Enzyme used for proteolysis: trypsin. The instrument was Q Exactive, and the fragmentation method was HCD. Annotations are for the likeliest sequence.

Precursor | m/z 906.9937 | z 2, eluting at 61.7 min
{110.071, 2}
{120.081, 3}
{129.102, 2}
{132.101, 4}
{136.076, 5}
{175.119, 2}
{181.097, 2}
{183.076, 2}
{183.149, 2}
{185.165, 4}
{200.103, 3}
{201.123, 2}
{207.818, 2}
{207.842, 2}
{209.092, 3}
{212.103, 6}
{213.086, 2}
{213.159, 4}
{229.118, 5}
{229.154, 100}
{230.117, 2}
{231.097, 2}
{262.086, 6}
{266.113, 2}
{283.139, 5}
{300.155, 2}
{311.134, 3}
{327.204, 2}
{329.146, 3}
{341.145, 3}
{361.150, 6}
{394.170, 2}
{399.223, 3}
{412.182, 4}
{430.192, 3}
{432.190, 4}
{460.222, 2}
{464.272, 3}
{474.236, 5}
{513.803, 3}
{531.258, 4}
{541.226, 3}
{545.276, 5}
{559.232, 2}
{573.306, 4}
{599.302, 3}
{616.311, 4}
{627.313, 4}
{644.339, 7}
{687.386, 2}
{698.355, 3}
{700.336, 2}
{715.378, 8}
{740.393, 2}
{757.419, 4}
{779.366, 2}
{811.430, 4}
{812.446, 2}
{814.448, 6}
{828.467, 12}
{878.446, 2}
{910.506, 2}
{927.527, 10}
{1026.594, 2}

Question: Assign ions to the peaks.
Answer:
mz,ion
132.101,y1 +L
229.154,y2 +P
213.159,b2 +IV
327.204,b3 +N
474.236,b4 +M[Oxidation]
573.306,b5 +V
644.339,b6 +A
757.419,b7 +L
828.467,b8 +A
927.527,b9 +V
1026.594,b10 +V
627.313,b6-17
740.393,b7-17
811.430,b8-17
910.506,b9-17
185.165,a2
200.103,internal AQ
201.123,internal VE-28
213.086,internal TE-18
229.118,internal VE
231.097,internal TE
262.086,internal NM[Oxidation]
300.155,internal VEA
311.134,internal EAQ-18
329.146,internal EAQ
361.150,internal VNM[Oxidation]
399.223,internal AVVE
430.192,internal EAQT
432.190,internal NM[Oxidation]VA
460.222,internal VNM[Oxidation]V

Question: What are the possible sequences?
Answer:
1. IVNM[Oxidation]VALAVVEAQTEPL	confident

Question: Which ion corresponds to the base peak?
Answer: m/z 229.154 = y2; the last 2 residues (PL), charge 1+.

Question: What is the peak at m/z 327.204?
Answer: m/z 327.204 = b3; the first 3 residues (IVN), charge 1+.

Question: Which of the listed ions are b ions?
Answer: b2, b3, b4, b5, b6, b7, b8, b9 and b10.

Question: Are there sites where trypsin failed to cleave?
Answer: No, none.